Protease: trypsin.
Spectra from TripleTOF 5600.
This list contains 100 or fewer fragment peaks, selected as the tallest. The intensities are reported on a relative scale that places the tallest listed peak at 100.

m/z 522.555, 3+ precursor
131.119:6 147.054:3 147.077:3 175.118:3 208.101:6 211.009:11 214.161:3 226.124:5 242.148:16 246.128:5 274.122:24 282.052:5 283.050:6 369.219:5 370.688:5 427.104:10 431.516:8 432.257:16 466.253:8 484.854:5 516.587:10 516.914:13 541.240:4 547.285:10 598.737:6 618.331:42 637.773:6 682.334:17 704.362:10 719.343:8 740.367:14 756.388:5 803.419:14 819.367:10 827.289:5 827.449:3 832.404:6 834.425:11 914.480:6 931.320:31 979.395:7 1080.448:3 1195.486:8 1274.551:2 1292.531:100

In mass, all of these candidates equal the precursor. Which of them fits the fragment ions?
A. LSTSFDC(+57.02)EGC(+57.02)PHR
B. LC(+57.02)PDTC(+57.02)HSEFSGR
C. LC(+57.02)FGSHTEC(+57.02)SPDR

Chosen: B (LC(+57.02)PDTC(+57.02)HSEFSGR). Matched b and y fragment ions: 1 for A, 7 for B and 3 for C.

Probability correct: 99%
Fragment ions: y11 at 1292.531 | b2 at 274.122 | y7 at 819.367 | y10 at 1195.486 | y11 3+ at 431.516 | y8 at 979.395 | y11-H2O 2+ at 637.773 | y12 3+ at 484.854 | a2 at 246.128 | y1 at 175.118 | y9 at 1080.448